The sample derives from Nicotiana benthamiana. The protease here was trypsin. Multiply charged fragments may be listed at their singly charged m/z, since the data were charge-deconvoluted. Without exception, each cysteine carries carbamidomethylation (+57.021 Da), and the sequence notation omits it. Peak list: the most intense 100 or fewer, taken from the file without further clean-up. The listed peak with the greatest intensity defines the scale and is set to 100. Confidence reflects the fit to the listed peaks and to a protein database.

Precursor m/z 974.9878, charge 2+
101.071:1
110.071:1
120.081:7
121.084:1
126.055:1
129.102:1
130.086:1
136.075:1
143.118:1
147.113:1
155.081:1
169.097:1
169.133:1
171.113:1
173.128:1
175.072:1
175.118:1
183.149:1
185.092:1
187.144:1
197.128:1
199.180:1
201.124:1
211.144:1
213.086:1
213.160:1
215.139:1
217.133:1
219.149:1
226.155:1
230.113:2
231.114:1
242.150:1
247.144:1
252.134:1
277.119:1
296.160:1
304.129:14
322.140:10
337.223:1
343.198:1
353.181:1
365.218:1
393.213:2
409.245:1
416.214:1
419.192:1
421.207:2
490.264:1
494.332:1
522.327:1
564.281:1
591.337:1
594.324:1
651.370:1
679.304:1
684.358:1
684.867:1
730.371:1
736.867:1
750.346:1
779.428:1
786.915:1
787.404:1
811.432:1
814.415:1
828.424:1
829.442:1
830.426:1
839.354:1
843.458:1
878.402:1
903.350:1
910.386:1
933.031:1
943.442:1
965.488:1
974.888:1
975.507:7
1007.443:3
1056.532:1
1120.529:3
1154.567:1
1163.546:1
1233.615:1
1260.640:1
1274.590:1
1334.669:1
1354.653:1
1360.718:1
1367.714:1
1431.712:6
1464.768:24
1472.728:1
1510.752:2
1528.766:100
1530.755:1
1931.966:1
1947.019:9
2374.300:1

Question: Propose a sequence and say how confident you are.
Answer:
1. SSFVPPTLIEQADEM(ox)IR (prob. 99%)

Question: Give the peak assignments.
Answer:
immonium Q	101.071
immonium F	120.081
immonium F isotope	121.084
int(VP-CO)	169.133
b2	175.072
y1	175.118
int(TL-CO)	187.144
int(VP)	197.128
int(TL)	215.139
int(FV-CO)	219.149
int(FV)	247.144
int(PPT)	296.160
b3-H2O	304.129
b3	322.140
a4	393.213
int(PPTL)	409.245
b4	421.207
int(PPTLI)	522.327
y4	564.281
int(PPTLIE)	651.370
y5	679.304
y6	750.346
b8-H2O	811.432
y14(2+)	814.415
b8	829.442
y7	878.402
y8-CH4SO	943.442
y8	1007.443
y9-CH4SO	1056.532
y9	1120.529
y10	1233.615
y11	1334.669
y12-CH4SO	1367.714
y12	1431.712
y13-CH4SO	1464.768
y13-H2O	1510.752
y13	1528.766

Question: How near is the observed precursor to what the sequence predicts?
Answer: The error is -0.1 ppm relative to the theoretical m/z of 974.9879.

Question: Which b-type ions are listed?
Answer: b2, b3, b4 and b8.